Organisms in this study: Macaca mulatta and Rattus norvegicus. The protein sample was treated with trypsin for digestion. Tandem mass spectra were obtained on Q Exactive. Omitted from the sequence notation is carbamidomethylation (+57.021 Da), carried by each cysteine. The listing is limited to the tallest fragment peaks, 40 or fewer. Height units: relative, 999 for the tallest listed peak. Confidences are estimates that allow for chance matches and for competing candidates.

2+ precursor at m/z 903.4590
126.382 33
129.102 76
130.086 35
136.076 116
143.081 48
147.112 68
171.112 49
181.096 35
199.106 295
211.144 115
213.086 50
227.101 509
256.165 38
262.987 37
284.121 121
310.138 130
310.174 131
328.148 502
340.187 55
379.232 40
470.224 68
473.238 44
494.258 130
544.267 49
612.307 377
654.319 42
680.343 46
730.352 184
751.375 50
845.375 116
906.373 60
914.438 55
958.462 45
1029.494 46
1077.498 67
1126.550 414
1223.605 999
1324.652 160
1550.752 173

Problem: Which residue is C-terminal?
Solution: K (lysine).

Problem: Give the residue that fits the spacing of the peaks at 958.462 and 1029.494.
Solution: They sit 71.032 apart, and that matches alanine (A) (residue mass 71.037).

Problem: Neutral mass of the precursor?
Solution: From (m/z − 1.00728) × 2 we get 1804.903 Da.

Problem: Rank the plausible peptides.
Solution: AALPETPPAIDWAYYK [very high, 99%]

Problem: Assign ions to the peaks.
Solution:
mz,ion
1223.605,y10
227.101,internal PE
328.148,internal PET
1126.550,y9
612.307,y10^2+
199.106,internal TP
730.352,y5
1550.752,y13
1324.652,y11
310.174,y2
310.138,internal PET-18
494.258,internal PPAID
845.375,y6
136.076,imm(Y)
211.144,internal LP
129.102,y1-18
147.112,y1
340.187,internal LPE
544.267,y4
171.112,internal TP-28
143.081,b2
1029.494,y8
958.462,y7
473.238,y3
654.319,y11-17^2+
379.232,internal PPAI
256.165,b3
181.096,internal TP-18
130.086,y1-17

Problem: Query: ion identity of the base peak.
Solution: m/z 1223.605 is identified as y10, representing the last 10 residues (PPAIDWAYYK), charge 1+.